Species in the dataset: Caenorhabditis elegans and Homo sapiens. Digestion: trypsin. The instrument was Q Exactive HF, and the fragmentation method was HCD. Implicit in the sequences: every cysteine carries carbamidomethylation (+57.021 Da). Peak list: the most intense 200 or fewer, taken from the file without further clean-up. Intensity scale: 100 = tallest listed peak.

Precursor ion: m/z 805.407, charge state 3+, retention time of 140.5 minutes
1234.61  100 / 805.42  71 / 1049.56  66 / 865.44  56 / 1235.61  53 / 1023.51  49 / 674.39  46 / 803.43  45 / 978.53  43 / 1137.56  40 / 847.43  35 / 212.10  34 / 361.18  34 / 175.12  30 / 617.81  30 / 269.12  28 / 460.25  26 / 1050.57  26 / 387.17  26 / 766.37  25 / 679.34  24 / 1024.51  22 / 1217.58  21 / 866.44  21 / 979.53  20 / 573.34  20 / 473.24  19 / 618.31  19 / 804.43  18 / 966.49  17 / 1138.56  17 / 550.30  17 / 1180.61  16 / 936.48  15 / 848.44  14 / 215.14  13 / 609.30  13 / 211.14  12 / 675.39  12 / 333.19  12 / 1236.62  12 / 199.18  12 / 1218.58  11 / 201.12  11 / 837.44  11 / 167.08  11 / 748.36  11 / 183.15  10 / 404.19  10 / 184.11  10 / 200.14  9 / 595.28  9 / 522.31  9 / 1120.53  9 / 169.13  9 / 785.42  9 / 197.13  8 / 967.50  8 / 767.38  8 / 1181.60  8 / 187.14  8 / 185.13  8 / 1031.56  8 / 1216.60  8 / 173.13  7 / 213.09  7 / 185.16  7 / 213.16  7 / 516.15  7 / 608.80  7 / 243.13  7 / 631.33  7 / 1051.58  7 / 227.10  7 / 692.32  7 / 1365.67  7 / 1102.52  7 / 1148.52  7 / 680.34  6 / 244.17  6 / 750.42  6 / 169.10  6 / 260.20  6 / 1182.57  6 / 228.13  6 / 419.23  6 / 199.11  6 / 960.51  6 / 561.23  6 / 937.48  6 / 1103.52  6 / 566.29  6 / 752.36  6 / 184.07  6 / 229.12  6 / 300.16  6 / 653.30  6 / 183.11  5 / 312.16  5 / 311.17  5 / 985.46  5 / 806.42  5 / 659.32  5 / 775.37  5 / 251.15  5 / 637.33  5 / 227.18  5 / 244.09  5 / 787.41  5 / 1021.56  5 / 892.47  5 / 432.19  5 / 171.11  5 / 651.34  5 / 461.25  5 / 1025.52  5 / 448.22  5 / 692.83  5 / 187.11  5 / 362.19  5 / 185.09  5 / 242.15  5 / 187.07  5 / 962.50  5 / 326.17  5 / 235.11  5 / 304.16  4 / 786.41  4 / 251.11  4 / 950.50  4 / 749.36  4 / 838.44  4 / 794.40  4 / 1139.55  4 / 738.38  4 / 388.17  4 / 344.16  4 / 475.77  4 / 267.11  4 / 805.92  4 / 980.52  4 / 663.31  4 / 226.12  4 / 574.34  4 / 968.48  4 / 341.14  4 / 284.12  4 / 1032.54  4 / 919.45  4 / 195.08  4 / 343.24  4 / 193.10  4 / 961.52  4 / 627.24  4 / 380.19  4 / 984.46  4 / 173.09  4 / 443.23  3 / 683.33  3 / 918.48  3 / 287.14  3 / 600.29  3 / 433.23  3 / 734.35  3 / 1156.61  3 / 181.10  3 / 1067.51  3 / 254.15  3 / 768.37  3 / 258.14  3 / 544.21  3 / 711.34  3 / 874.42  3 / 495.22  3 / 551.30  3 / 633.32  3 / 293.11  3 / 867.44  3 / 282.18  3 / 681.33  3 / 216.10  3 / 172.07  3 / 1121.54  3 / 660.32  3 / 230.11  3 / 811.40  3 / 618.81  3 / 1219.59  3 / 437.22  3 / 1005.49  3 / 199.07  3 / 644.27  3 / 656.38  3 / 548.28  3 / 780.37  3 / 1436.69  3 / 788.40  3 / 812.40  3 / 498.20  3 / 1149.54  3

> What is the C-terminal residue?
Residue: arginine (R).

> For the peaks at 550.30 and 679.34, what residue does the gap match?
Here the gap is 129.04, a match for glutamate (E) with its residue mass of 129.04.

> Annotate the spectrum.
175.12,y1
304.16,y2
361.18,y3
181.10,y3++
460.25,y4
573.34,y5
674.39,y6
803.43,y7
966.49,y8
1023.51,y9
1137.56,y10
1234.61,y11
617.81,y11++
683.33,y12++
1436.69,y13
185.13,b2
300.16,b3
550.30,b5
679.34,b6
766.37,b7
865.44,b8
433.23,b8++
978.53,b9
1049.56,b10
1180.61,b11
287.14,y2-NH3
344.16,y3-NH3
443.23,y4-NH3
656.38,y6-H2O
785.42,y7-H2O
1216.60,y11-H2O
1217.58,y11-NH3
608.80,y11-H2O++
609.30,y11-NH3++
748.36,b7-H2O
847.43,b8-H2O
1031.56,b10-H2O
522.31,a5
651.34,a6
738.38,a7
837.44,a8
1021.56,a10
169.10,internal SV-H2O
172.07,internal NG
184.11,internal PN-CO
185.16,internal VL-CO
187.07,internal AD
187.11,internal SV
187.14,internal TL-CO
197.13,internal TL-H2O
201.12,internal DL-CO
212.10,internal PN
213.16,internal VL
215.14,internal TL
229.12,internal DL
251.15,internal LH
267.11,internal HE
269.12,internal PNG
293.11,internal YE
380.19,internal LHE
432.19,internal PNGY
437.22,internal ADLH
495.22,internal DLHE
561.23,internal PNGYE
362.19,y3 isotope
461.25,y4 isotope
551.30,b5 isotope
574.34,y5 isotope
618.31,y11++ isotope
618.81,y11++ 2nd isotope
675.39,y6 isotope
680.34,b6 isotope
749.36,b7-H2O isotope
767.38,b7 isotope
804.43,y7 isotope
838.44,a8 isotope
848.44,b8-H2O isotope
866.44,b8 isotope
867.44,b8 2nd isotope
979.53,b9 isotope
1024.51,y9 isotope
1025.52,y9 2nd isotope
1050.57,b10 isotope
1051.58,b10 2nd isotope
1138.56,y10 isotope
1139.55,y10 2nd isotope
1181.60,b11 isotope
1218.58,y11-NH3 isotope
1235.61,y11 isotope
1236.62,y11 2nd isotope

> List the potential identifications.
LADLHESVLAMPNGYETLVGER 0.99

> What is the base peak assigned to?
The annotation at m/z 1234.61 is y11, which stands for the last 11 residues (PNGYETLVGER), charge 1+.

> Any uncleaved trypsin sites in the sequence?
Zero missed sites.

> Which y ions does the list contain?
y1, y2, y3, y4, y5, y6, y7, y8, y9, y10, y11, y12 and y13.